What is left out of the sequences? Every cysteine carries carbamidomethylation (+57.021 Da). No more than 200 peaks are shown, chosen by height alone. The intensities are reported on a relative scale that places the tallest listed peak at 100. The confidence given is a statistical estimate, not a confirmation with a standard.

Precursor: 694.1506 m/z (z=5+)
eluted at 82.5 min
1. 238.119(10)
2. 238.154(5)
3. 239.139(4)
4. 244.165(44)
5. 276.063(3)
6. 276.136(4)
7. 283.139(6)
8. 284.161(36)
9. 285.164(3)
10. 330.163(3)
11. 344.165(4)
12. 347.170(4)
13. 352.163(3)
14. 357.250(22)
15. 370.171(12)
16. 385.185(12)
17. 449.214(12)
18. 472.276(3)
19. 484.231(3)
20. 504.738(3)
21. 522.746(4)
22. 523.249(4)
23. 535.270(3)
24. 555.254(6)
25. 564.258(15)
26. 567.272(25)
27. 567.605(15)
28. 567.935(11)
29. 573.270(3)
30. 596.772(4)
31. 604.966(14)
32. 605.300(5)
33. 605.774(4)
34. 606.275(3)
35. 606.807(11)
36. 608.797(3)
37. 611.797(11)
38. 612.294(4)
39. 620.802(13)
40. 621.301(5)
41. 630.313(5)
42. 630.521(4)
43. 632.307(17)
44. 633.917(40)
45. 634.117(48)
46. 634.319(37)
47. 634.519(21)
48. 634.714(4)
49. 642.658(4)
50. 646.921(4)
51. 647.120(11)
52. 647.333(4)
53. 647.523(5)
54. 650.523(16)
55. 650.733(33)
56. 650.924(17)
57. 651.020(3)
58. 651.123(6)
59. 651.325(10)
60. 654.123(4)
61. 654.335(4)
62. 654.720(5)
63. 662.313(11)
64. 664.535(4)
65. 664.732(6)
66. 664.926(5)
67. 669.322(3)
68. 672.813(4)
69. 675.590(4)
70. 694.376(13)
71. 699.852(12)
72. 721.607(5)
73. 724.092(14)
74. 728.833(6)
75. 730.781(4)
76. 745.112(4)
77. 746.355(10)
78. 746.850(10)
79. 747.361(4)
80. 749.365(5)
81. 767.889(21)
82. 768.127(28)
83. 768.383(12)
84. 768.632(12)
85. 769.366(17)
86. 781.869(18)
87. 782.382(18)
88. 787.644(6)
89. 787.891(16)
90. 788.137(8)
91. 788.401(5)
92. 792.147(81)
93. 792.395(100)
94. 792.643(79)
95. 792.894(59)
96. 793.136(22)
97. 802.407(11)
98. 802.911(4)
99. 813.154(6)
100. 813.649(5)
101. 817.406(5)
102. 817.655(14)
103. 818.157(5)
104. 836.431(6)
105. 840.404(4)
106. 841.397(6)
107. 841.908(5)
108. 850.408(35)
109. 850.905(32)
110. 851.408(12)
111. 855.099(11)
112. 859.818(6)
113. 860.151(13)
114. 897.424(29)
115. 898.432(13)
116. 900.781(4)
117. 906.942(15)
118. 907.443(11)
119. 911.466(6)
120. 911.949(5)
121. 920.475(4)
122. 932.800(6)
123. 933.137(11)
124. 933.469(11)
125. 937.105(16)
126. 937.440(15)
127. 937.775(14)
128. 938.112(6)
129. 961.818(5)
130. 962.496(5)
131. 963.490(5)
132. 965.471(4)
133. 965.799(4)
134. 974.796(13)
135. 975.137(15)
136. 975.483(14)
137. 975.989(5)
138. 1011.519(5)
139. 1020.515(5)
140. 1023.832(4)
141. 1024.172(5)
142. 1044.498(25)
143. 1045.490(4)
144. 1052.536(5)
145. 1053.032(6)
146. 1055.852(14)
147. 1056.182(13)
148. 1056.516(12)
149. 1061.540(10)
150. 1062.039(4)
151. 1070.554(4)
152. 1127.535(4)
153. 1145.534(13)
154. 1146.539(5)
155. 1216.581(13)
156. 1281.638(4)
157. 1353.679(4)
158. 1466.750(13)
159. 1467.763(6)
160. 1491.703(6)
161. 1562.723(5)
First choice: LSTPGQSPHGTYTTLLLHAFQATFGAHCDLPK (confident, 99%)
Modifications: only the fixed ones
Theoretical neutral mass: 3465.7140 Da
Precursor error: +0.8 ppm
Share of listed intensity explained: 43%
Bond coverage: 22 of 31
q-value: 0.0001
Source protein: Phosphoinositide 3-kinase regulatory subunit 5 (Pik3r5, Q5SW28)
Location: 182-213
Measured neutral mass: 3465.717 Da
Stretches of unproven order: L1-S2, P4-Q6, P8-H9, G10-T13, T14-L15, P31-K32
Matched peaks:
ion	m/z
y2	244.165
y3	357.250
y4	472.276
y5	632.307
y6	769.366
y6++	385.185
y7	840.404
y8	897.424
y8++	449.214
y9	1044.498
y9++	522.746
y10	1145.534
y10++	573.270
y11	1216.581
y11++	608.797
y12++	672.813
y13	1491.703
y13++	746.355
y14	1562.723
y14++	781.869
y15++	850.408
y15+++	567.272
y16++	906.942
y16+++	604.966
y17+++	642.658
y19++	1070.554
y23++	1281.638
y25+++	932.800
y26+++	961.818
y29+++	1055.852
y29^5	633.917
y30^5	654.123
y10-H2O	1127.535
y10-H2O++	564.258
y15-H2O++	841.397
y18-NH3++	1011.519
y19-H2O++	1061.540
b3-H2O	284.161
int. FGA	276.136
int. PGQ	283.139
int. AFQ	347.170
int. PGQS	370.171
int. HAFQ	484.231
b3-H2O M+1	285.164
y9++ M+1	523.249
y15+++ M+1	567.605
y15+++ M+2	567.935
y16+++ M+1	605.300
y29^5 M+1	634.117
y29^5 M+2	634.319
y29^5 M+3	634.519
y13++ M+1	746.850
y15++ M+1	850.905
y15++ M+2	851.408
y8 M+1	898.432
y16++ M+1	907.443
y25+++ M+1	933.137
y25+++ M+2	933.469
y29+++ M+1	1056.182
y29+++ M+2	1056.516
y19-H2O++ M+1	1062.039
y10 M+1	1146.539

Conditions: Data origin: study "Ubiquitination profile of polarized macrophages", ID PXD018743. The biological material was derived from Mus musculus. Conditions of this sample: material: macrophages; treatment: lipopolysaccharide; extract: K-ε-GG ubiquitin remnant peptide enrichment. Enzyme used for proteolysis: trypsin. Instrument used: Q Exactive. Fragmentation used: HCD.